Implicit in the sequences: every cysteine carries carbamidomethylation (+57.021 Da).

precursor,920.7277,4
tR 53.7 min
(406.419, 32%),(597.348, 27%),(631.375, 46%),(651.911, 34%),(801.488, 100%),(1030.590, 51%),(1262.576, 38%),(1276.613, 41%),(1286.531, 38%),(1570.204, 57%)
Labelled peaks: {"y6": 631.375, "y8 +GI": 801.488, "y10 +TQ": 1030.590, "b12": 1276.613}
Matches:
  FSDSNDILVGDLVFAIGNPFGVGESVTQGIVSALNK, possible

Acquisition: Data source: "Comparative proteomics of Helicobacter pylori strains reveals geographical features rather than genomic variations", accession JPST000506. Recorded for this sample: organism: Helicobacter pylori. Peptides were generated by digestion with trypsin.